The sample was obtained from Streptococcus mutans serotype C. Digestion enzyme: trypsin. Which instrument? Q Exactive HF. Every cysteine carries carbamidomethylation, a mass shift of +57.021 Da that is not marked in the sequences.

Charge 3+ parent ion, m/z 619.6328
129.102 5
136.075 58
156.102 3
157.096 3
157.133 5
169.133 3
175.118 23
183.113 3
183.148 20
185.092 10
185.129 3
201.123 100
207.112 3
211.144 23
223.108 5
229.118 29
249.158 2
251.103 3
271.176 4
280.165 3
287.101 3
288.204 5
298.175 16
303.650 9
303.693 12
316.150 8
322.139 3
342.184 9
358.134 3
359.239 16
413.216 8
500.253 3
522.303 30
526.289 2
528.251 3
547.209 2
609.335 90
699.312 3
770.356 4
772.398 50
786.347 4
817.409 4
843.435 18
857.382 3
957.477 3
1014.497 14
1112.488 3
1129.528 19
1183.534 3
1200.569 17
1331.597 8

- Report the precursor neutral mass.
  The expression (m/z − 1.00728) × 3 evaluates to 1855.877 Da.

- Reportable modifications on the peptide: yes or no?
  Yes, the following: deamidation on N8.

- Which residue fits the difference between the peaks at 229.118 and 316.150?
  gap=87.032; residue=serine (S); residue mass=87.032

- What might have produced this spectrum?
  * DISPLMAN[Deamidated]GNAYSYAIR 99%

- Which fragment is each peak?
  immonium Y 136.075, int(SP-CO) 157.096, int(AI-CO) 157.133, y1 175.118, int(PL-CO) 183.148, int(SP) 185.092, int(AI) 185.129, a2 201.123, int(PL) 211.144, int(YS-CO) 223.108, b2 229.118, int(YS) 251.103, y2-NH3 271.176, int(ISP-H2O) 280.165, int(N[Deamidated]GN) 287.101, y2 288.204, int(ISP) 298.175, b3 316.150, int(AYS) 322.139, int(PLM) 342.184, int(AN[Deamidated]GN) 358.134, y3 359.239, y7-H2O^2+ 413.216, y4 522.303, b5 526.289, int(PLMAN[Deamidated]) 528.251, y5 609.335, y6 772.398, y7 843.435, y8 957.477, y9 1014.497, y10 1129.528, y11-NH3 1183.534, y11 1200.569, y12 1331.597

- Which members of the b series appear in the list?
  b2, b3 and b5.

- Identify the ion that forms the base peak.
  The peak at m/z 201.123 belongs to a2, i.e. the first 2 residues (DI), charge 1+, minus CO.

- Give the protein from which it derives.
  Adenine phosphoribosyltransferase (apt, Q8DT95), residues 22 to 38.